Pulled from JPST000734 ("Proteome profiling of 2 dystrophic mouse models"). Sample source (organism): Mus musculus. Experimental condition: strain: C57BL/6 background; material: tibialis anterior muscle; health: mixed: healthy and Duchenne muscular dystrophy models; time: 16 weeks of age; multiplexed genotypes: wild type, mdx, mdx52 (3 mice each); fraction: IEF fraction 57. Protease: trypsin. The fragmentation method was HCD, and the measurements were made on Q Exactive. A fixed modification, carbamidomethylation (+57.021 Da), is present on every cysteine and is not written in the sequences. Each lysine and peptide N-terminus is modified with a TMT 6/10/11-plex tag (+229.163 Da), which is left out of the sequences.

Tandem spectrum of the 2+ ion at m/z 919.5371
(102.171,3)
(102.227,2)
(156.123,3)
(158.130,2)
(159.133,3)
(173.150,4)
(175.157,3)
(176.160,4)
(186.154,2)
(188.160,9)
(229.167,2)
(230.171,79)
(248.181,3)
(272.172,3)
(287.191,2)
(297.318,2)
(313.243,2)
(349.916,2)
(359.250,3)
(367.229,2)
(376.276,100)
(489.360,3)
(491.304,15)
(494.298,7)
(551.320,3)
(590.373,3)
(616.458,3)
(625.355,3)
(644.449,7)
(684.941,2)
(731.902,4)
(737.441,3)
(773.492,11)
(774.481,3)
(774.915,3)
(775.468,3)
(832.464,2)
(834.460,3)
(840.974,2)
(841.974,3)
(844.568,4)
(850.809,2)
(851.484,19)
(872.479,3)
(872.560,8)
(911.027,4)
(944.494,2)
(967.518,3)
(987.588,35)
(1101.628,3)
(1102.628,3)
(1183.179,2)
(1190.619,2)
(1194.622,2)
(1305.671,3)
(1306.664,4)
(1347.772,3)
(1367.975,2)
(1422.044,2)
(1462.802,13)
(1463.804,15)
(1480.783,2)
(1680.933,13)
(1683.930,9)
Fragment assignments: 376.276 (y1 +K) | 491.304 (y2 +D) | 590.373 (y3 +V) | 737.441 (y4 +F) | 851.484 (y5 +N) | 1194.622 (y8 +EVD) | 287.191 (b1 +G) | 644.449 (b2 +K) | 773.492 (b3 +E) | 872.560 (b4 +V) | 987.588 (b5 +D) | 494.298 (b5^2) | 1101.628 (b6 +N) | 551.320 (b6^2) | 1347.772 (b8 +FV) | 1462.802 (b9 +D) | 731.902 (b9^2) | 359.250 (y1-NH3) | 834.460 (y5-NH3) | 616.458 (a2) | 844.568 (a4) | 911.027 (parent-NH3^2) | 230.171 (cleaved tag) | 1102.628 (b6 iso1) | 1463.804 (b9 iso1)
First choice: GKEVDNFVDK (99%)
Mods: only the fixed ones
Molecular formula: C74[13C]12H139N16[15N]3O24
Theoretical neutral mass: 1837.0554 Da
Bonds covered: 9 of 9
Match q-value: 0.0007
Source protein: Coatomer subunit delta (Arcn1, Q5XJY5)
Residues: 232-241
Measured neutral mass: 1837.060 Da
Order not shown by the fragments: none